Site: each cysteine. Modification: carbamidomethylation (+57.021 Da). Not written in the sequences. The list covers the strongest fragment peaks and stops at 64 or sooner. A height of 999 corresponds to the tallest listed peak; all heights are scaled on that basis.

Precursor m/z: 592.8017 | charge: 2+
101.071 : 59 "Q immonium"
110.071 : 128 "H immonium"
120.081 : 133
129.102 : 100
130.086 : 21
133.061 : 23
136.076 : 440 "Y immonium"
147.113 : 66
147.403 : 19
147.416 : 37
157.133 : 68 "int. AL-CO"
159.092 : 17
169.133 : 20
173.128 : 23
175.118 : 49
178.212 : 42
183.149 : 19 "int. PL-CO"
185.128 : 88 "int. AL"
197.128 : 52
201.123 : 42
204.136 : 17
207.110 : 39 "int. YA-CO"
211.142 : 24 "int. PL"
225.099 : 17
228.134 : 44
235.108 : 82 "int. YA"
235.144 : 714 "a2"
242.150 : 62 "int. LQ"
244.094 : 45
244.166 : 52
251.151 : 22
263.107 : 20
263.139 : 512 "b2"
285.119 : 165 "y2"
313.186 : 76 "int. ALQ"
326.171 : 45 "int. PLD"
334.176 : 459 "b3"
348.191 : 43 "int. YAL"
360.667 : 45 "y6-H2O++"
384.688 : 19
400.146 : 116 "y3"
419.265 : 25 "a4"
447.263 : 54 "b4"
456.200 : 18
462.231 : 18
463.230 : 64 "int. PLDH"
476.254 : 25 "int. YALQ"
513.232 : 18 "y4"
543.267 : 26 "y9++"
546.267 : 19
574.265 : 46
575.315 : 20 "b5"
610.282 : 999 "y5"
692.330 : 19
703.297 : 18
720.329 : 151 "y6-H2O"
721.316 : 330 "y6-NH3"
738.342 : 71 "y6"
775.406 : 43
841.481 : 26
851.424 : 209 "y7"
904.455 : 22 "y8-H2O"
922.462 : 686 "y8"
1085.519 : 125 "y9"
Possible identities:
* VYALQPLDHE	secure
Monoisotopic mass: 1183.5873 Da; Error: +1.3 ppm; Share of listed intensity explained: 85%; Measured neutral mass: 1183.589 Da; Cleavage: one end was not made by the enzyme; Stretches of unproven order: H9-E10

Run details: Conditions of this sample: run type: standard; material: synthetic tryptic peptide pool. Instrument used: Orbitrap Fusion ETD. Fragmentation used: HCD. Origin: chemical peptide synthesis.